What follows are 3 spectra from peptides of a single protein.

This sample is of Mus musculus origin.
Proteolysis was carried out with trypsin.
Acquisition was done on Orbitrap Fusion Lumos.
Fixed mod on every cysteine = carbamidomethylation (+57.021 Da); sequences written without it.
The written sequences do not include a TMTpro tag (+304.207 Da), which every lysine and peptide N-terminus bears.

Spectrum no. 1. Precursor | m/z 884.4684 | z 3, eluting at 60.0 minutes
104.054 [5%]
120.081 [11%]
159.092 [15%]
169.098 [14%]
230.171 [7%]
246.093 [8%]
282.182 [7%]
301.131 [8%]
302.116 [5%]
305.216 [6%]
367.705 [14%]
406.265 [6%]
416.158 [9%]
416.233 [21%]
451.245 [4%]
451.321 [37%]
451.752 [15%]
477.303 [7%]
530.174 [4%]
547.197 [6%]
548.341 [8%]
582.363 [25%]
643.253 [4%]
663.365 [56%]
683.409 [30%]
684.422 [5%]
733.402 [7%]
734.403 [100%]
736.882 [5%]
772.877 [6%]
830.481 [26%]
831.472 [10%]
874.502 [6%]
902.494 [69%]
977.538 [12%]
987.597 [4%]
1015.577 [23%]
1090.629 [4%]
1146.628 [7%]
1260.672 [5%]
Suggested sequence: TAADAPAIMNWDLFFTMK - near certain
Annotation: 104.05: M immonium | 120.08: F immonium | 159.09: W immonium | 169.10: internal AP | 246.09: internal MN | 282.18: internal PAI | 301.13: internal NW | 302.12: internal WD | 305.22: cleaved tag | 406.27: b1+ | 416.16: internal NWD | 451.32: y1+ | 477.30: b2+ | 547.20: internal MNWD | 548.34: b3+ | 582.36: y2+ | 663.37: b4+ | 683.41: y3+ | 734.40: b5+ | 830.48: y4+ | 874.50: a7+ | 902.49: b7+ | 977.54: y5+ | 1015.58: b8+ | 1090.63: y6+ | 1146.63: b9+ | 1260.67: b10+

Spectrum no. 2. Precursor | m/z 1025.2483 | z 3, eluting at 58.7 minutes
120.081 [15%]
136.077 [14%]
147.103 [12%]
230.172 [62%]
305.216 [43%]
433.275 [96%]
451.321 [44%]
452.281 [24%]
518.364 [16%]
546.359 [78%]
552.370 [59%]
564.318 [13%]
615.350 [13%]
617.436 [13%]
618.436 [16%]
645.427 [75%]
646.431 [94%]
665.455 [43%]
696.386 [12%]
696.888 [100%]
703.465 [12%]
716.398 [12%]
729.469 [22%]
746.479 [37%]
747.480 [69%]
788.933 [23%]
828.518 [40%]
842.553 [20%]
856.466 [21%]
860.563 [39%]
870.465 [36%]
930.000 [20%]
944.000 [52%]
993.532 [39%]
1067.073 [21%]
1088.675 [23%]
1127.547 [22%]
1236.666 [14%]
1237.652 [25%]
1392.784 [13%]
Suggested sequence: FYTEKDPSYFVFLYLTK - near certain
Annotation: 120.08: F immonium | 136.08: Y immonium | 305.22: cleaved tag | 451.32: y1+ | 452.28: b1+ | 552.37: y2+ | 615.35: b2+ | 665.46: y3+ | 696.89: b6++ | 716.40: b3+ | 788.93: b8++ | 828.52: y4+ | 870.47: b9++ | 944.00: b10++ | 993.53: b11++ | 1067.07: b12++ | 1088.68: y6+ | 1392.78: b6+

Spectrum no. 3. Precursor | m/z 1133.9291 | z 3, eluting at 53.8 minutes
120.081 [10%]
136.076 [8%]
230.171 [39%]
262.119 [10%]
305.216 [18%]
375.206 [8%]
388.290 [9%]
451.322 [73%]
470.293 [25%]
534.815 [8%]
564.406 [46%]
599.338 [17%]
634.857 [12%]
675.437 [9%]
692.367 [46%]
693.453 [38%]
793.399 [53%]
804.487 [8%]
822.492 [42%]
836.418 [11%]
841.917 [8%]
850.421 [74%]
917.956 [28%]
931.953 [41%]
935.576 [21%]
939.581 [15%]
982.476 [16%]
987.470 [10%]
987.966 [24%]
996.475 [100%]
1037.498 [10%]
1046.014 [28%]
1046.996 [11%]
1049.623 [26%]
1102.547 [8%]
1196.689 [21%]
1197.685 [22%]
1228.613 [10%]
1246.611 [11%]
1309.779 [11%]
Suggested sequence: SKDEEADSDNYEVLFNLEELK - near certain
Annotation: 120.08: F immonium | 136.08: Y immonium | 262.12: internal FN | 305.22: cleaved tag | 375.21: internal LFN | 451.32: y1+ | 470.29: b3++ | 534.82: b4++ | 564.41: y2+ | 599.34: b5++ | 634.86: b6++ | 675.44: y3-H2O+ | 692.37: b7++ | 693.45: y3+ | 793.40: b9++ | 804.49: y4-H2O+ | 822.49: y4+ | 850.42: b10++ | 931.95: b11++ | 935.58: y5+ | 939.58: b3+ | 987.47: b12-H2O++ | 987.97: b12-NH3++ | 996.48: b12++ | 1037.50: b13-NH3++ | 1046.01: b13++ | 1049.62: y6+ | 1102.55: b14++ | 1196.69: y7+ | 1197.69: y7+ isotope | 1309.78: y8+

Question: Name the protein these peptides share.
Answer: Prolyl endopeptidase-like (Prepl, Q8C167).

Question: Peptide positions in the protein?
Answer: SKDEEADSDNYEVLFNLEELK (130-150), FYTEKDPSYFVFLYLTK (242-258), TAADAPAIMNWDLFFTMK (325-342).

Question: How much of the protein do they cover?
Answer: 56 of its 725 residues (8%).